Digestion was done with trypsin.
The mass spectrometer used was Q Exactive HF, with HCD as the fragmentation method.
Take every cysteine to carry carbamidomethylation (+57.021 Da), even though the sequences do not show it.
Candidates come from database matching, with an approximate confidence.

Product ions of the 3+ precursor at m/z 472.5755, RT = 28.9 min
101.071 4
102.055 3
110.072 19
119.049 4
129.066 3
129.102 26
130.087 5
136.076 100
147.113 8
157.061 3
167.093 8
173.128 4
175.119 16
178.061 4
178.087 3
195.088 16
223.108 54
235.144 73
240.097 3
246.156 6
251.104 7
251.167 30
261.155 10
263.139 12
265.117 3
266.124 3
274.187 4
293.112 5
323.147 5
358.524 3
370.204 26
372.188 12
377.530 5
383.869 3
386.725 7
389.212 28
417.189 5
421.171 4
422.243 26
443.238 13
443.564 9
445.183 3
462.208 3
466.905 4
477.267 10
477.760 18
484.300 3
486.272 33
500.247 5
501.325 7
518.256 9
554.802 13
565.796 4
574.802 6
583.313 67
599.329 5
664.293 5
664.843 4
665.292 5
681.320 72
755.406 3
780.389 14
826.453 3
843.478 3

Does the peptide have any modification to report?
No modifications to list.

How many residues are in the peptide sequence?
Length: 13 residues.

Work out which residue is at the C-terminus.
R = arginine.

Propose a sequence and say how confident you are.
SYGHQAGVDAVRR, secure

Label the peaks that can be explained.
imm. Y 136.076
y(11)++ 583.313
a(2) 223.108
y(9)++ 486.272
y(4)++ 251.167
y(10)+++ 370.204
y(8)++ 422.243
imm. H 110.072
y(9)-NH3++ 477.760
GH internal 195.088
y(1) 175.119
y(10)++ 554.802
y(9)-H2O++ 477.267
y(12)+++ 443.564
GH-CO internal 167.093
y(4) 501.325
y(7)++ 386.725
b(2) 251.104
y(11)-NH3++ 574.802
y(5)-NH3 599.329
a(4) 417.189
GHQ internal 323.147
y(12)++ 664.843
precursor-NH3+++ 466.905
imm. Q 101.071
b(4) 445.183
y(8)-NH3 826.453
y(8) 843.478
HQ internal 266.124
y(4)-NH3 484.300
AG internal 129.066
Probable co-eluting peptide: YVYEQNK, charge 2, m/z 472.23; its peaks: y(1) 147.113, y(2) 261.155, b(2) 263.139, y(3) 389.212, y(4) 518.256, y(5) 681.320, y(6) 780.389